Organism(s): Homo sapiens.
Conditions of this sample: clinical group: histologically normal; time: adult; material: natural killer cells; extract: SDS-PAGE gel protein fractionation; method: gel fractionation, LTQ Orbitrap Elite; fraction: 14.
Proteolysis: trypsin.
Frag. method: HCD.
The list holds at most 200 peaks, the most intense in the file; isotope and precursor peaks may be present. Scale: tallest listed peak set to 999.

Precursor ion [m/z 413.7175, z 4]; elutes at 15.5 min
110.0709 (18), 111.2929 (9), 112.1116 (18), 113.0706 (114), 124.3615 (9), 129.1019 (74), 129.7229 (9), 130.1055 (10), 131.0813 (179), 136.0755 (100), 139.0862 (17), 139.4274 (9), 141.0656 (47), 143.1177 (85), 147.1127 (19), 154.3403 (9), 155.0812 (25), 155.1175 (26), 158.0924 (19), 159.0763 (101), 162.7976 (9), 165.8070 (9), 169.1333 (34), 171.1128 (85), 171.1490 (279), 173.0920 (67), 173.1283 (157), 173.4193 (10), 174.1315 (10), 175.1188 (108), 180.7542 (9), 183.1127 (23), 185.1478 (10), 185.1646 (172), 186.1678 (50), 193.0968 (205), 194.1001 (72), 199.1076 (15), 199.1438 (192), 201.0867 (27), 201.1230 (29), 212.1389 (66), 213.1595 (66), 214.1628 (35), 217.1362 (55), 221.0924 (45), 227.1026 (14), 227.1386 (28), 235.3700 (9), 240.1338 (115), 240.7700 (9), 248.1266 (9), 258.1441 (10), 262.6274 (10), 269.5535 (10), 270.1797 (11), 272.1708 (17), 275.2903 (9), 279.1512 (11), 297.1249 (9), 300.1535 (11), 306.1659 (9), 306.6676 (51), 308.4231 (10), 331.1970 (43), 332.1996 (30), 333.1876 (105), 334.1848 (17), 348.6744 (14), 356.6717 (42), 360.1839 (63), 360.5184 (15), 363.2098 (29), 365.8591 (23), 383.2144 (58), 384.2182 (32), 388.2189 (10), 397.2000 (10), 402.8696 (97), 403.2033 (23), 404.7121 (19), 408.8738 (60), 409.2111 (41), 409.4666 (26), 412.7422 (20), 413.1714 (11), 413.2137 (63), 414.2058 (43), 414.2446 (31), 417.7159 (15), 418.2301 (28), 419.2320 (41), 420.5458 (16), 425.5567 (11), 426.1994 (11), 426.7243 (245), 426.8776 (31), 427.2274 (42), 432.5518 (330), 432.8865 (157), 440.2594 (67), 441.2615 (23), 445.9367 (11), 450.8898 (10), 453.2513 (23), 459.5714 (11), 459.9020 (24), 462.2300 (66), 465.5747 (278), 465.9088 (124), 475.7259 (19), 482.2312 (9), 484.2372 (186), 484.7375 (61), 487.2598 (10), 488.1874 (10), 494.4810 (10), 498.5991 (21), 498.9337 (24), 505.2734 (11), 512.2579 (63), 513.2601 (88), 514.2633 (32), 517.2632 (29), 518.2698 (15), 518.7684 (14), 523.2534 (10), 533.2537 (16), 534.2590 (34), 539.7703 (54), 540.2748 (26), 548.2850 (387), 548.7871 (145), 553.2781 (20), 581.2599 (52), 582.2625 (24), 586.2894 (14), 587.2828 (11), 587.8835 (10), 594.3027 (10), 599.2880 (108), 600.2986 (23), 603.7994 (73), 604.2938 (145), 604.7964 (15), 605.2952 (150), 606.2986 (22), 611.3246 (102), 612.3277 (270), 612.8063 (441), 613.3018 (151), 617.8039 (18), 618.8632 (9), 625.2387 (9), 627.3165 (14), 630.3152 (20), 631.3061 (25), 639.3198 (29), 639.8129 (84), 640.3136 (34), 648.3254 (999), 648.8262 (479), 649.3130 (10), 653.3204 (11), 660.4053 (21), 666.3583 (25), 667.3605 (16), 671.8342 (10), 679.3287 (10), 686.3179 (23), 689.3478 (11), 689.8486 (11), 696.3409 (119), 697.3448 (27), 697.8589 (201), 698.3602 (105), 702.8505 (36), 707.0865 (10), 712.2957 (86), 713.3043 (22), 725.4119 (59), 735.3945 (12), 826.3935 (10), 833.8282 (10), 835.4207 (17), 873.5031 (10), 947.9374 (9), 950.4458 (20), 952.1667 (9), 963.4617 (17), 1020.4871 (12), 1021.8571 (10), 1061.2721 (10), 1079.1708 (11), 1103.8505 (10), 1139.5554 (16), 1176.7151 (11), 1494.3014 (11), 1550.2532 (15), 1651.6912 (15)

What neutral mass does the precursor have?
It comes to 1650.841 Da, via (m/z − 1.00728) × 4.

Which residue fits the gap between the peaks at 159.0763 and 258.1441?
A gap of 99.0678 fits valine (V), residue mass 99.0684.

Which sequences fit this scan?
GTVVAEKDRPHEGTR
Confidence: 99%

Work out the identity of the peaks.
110.0709 imm. H, 131.0813 a2, 141.0656 b2-H2O, 143.1177 internal-VA-CO, 158.0924 y1-NH3, 159.0763 b2, 171.1128 internal-VA, 171.1490 internal-VV-CO, 173.0920 internal-AE-CO, 173.1283 internal-TV-CO, 174.1315 internal-TV-CO iso1, 175.1188 y1, 183.1127 internal-TV-H2O, 199.1438 internal-VV, 201.0867 internal-AE, 201.1230 internal-TV, 240.1338 b3-H2O, 258.1441 b3, 270.1797 internal-VVA, 300.1535 internal-VAE, 333.1876 y3, 348.6744 y6++, 365.8591 y9+++, 408.8738 y10+++, 409.2111 y10+++ iso1, 417.7159 y7-H2O++, 426.7243 y7++, 427.2274 y7++ iso1, 432.5518 y11+++, 432.8865 y11+++ iso1, 459.5714 b13+++, 462.2300 y4, 465.5747 y12+++, 465.9088 y12+++ iso1, 475.7259 y8-NH3++, 484.2372 y8++, 484.7375 y8++ iso1, 498.5991 y13+++, 498.9337 y13+++ iso1, 539.7703 y9-NH3++, 540.2748 y9-NH3++ iso1, 548.2850 y9++, 548.7871 y9++ iso1, 599.2880 y5, 603.7994 y10-H2O++, 604.2938 y10-NH3++, 604.7964 y10-NH3++ iso1, 612.8063 y10++, 639.3198 y11-H2O++, 639.8129 y11-NH3++, 640.3136 y11-NH3++ iso1, 648.3254 y11++, 648.8262 y11++ iso1, 689.3478 y12-NH3++, 689.8486 y12-NH3++ iso1, 696.3409 y6, 697.3448 y6 iso1, 697.8589 y12++, 698.3602 y12++ iso1, 835.4207 y7-NH3, 950.4458 y8-NH3